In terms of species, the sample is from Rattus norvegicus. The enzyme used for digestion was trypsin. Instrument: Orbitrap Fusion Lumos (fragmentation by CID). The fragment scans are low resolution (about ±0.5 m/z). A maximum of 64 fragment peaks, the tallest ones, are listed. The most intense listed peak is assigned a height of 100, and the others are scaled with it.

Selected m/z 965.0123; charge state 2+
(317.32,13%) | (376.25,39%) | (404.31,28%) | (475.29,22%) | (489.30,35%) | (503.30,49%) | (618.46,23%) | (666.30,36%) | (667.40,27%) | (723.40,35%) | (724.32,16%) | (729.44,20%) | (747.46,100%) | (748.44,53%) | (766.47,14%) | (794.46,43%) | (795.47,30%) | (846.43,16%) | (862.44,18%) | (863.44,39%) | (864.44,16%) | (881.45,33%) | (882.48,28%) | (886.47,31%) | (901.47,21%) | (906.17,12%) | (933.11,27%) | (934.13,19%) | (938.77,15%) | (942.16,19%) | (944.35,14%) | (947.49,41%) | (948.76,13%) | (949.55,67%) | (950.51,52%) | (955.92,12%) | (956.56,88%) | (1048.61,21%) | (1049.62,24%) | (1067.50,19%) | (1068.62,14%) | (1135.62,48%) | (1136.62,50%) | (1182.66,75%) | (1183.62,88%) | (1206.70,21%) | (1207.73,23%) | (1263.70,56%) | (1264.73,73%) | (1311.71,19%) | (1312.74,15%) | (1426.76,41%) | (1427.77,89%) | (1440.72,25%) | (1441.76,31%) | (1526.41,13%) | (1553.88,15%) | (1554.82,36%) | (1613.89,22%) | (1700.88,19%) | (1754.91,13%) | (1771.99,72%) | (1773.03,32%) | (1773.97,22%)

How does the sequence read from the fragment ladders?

Since the precursor at m/z 965.0123 has charge 2+, its neutral mass is 1928.010 Da.

y ladder from the C-terminus, baseline water + proton = 19.018:
y2 489.30: +470.28 = a gap, perhaps K(+229.16) + L/I
y3 618.46: +129.16 = E
y4 747.46: +129.00 = E
y5 862.44: +114.98 = D
y6 949.55: +87.11 = S
y7 1048.61: +99.06 = V
y8 1135.62: +87.01 = S
y9 1206.70: +71.08 = A
y10 1263.70: +57.00 = G
y11 1426.76: +163.06 = Y
Between the last y ion and the whole peptide (MH+): 502.26 = a gap, perhaps C(+57.02) + L/I, or S + W, after taking off the terminal +229.16

The b series goes from the N-terminus, and its starting value is a proton (1.007):
b1 317.32: +316.31 = S with the terminal +229.16
b2 404.31: +86.99 = S
b3 503.30: +98.99 = V
b4 666.30: +163.00 = Y
b5 723.40: +57.10 = G
b6 794.46: +71.06 = A
b7 881.45: +86.99 = S
b(n) 1067.50: +186.05 = a gap, perhaps W, or A + D, or E + G, or S + V
b(n) 1182.66: +115.16 = D
b(n) 1311.71: +129.05 = E
b(n) 1440.72: +129.01 = E
b(n) 1553.88: +113.16 = L/I
Going from the last b ion to the whole peptide (MH+ minus water): 357.13 = K(+229.16)

Answer: the peptide is (+229.16)-SSVYGASVSDEELK(+229.16), with calculated mass 1928.014 Da. Caveat: nothing in these steps tells L from I.

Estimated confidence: high, 99%
Annotation: y4 at 747.46, b10 at 1182.66, y6 at 949.55, y10 at 1263.70, y4 13C at 748.44, b3 at 503.30, y8 at 1135.62, b6 at 794.46, y11 at 1426.76, b7-H2O at 863.44, y1 or a2 at 376.25, b4 at 666.30, y2 at 489.30, b5 at 723.40, b7 at 881.45, b2 at 404.31, b12 at 1440.72, b9-H2O at 1049.62, y3 at 618.46, a3 at 475.29, y7 at 1048.61, y9 at 1206.70, y4-H2O at 729.44, b9 at 1067.50, b11 at 1311.71, y5 at 862.44, b7-H2O 13C at 864.44, b5 13C at 724.32, b13 at 1553.88, b11 13C at 1312.74, a6 at 766.47, b9 13C at 1068.62, b1 at 317.32, precursor-H2O²⁺ at 955.92